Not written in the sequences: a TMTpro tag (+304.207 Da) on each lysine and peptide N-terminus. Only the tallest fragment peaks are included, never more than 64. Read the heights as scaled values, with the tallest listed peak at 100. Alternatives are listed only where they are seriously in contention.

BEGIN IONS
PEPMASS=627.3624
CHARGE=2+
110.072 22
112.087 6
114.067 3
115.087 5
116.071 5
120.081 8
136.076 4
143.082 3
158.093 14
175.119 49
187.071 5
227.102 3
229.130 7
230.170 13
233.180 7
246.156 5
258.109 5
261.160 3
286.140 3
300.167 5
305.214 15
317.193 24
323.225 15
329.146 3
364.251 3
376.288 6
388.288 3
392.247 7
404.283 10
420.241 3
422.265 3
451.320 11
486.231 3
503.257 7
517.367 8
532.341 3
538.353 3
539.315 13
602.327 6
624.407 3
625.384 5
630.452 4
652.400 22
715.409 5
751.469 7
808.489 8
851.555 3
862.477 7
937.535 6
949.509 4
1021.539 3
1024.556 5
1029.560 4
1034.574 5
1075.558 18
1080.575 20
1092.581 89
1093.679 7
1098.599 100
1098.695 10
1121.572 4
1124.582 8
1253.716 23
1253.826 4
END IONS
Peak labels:
| m/z | ion |
|---|---|
| 175.12 | y1 |
| 246.16 | y2 |
| 317.19 | y3 |
| 503.26 | y5 |
| 602.33 | y6 |
| 715.41 | y7 |
| 862.48 | y8 |
| 392.25 | b1 |
| 539.32 | b2 |
| 652.40 | b3 |
| 751.47 | b4 |
| 808.49 | b5 |
| 937.54 | b6 |
| 158.09 | y1-NH3 |
| 229.13 | y2-NH3 |
| 300.17 | y3-NH3 |
| 486.23 | y5-NH3 |
| 364.25 | a1 |
| 624.41 | a3 |
| 1253.72 | precursor |
| 258.11 | internal-GEA |
| 286.14 | internal-VGE |
| 329.15 | internal-GEAA |
| 112.09 | imm(R-NH3) |
| 120.08 | imm(F) |
| 305.21 | intact tag |
Top candidate: SFLVGEAAR
Conf.: secure, 99%
PTMs: only the fixed ones | Chemical formula: C50[13C]7H93N13[15N]2O16 | Precursor mass error: +0.2 ppm | Bond coverage: 8 of 8 | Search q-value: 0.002 | Taxon: Homo sapiens | Neutral mass: 1252.710 Da | Order taken from the database: none

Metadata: Organism(s): Homo sapiens. Enzyme used for proteolysis: trypsin. The experiment used Q Exactive HF-X as its mass spectrometer. The software merged each recognised isotope cluster into one peak at charge 1.